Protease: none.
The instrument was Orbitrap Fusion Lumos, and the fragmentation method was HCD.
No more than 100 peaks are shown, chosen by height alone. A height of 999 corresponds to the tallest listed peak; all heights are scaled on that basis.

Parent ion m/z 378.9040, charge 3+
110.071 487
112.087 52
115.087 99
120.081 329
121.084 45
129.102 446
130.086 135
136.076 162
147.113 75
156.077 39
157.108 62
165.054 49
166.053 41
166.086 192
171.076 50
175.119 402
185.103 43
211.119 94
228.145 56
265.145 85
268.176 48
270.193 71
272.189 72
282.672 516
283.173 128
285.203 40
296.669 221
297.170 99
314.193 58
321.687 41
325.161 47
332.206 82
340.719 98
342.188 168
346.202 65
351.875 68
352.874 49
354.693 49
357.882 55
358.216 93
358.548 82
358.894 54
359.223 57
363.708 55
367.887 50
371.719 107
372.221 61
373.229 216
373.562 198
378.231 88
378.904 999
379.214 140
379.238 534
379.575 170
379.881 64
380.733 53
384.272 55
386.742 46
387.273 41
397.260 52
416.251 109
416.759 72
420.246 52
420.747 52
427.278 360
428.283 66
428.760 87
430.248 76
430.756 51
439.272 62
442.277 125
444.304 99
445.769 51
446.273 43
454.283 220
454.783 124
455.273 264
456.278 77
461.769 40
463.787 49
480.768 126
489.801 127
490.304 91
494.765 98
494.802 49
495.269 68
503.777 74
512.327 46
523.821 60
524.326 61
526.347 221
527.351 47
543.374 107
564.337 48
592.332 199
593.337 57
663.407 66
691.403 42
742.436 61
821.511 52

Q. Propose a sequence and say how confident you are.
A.
1) ARNIHVIRR (almost certain, 99%)

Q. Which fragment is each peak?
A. 110.071 imm. H, 112.087 imm. R-17, 157.108 y1-18, 175.119 y1, 211.119 b2-17, 228.145 b2, 270.193 internal IR, 272.189 y4^2+, 296.669 b5^2+, 297.170 b5^2+ 13C, 314.193 a3, 325.161 b3-17, 332.206 y5-17^2+, 340.719 y5^2+, 342.188 b3, 346.202 b6^2+, 373.229 p-17^3+, 373.562 p-17^3+ 13C, 378.904 p^3+, 379.238 p^3+ 13C, 379.575 p^3+ 13C2, 397.260 y6^2+, 427.278 y3-17, 428.283 y3-17 13C, 444.304 y3, 445.769 y7-17^2+, 446.273 y7-17^2+ 13C, 454.283 y7^2+, 454.783 y7^2+ 13C, 455.273 b4, 456.278 b4 13C, 523.821 y8-17^2+, 524.326 y8-17^2+ 13C, 526.347 y4-17, 527.351 y4-17 13C, 543.374 y4, 564.337 a5, 592.332 b5, 593.337 b5 13C, 663.407 y5-17, 691.403 b6

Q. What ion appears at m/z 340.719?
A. The annotation at m/z 340.719 is y5^2+, which stands for the last 5 residues (HVIRR), charge 2+.

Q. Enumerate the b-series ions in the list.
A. b2, b3, b4, b5 and b6.

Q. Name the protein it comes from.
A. Glutathione synthetase (GSS, P48637), residues 229 to 237.